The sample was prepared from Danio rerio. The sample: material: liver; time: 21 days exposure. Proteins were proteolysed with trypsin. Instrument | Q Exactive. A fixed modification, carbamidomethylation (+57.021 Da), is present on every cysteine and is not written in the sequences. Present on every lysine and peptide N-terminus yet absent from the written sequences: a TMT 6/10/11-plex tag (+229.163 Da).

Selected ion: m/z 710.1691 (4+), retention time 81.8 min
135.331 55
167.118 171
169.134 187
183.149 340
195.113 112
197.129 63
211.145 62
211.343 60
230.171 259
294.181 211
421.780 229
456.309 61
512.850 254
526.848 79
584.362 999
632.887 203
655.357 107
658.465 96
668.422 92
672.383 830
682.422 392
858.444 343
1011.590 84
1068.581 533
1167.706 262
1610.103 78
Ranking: {"AKPSPIDPVIPPVPLGEPPVGFR": "90%"}
Modified residues: only the fixed ones
Chemical formula: C129[13C]8H219N29[15N]2O33
Mass error: -5.2 ppm
Matched intensity: 89%
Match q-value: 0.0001
Source protein: Pyruvate carboxylase (pcxa, A0A0R4IFJ4)
Organism: Danio rerio
Precursor neutral mass: 2836.647 Da
Order taken from the database: A1-K2, P3-S4, P5-I6, I10-V13, P14-L15, G16-E17, P18-R23
Matched peaks: 167.118 [int PP-CO]; 169.134 [int PV-CO]; 183.149 [int PI-CO]; 195.113 [int PP]; 197.129 [int PV]; 211.145 [int PI]; 230.171 [whole tag]; 294.181 [int PPV]; 421.780 [b4(2+)]; 526.848 [b6(2+)]; 584.362 [b7(2+)]; 632.887 [b8(2+)]; 655.357 [y6-NH3]; 658.465 [b2]; 672.383 [y6]; 682.422 [b9(2+)]; 858.444 [y8]; 1068.581 [y10]; 1167.706 [b7]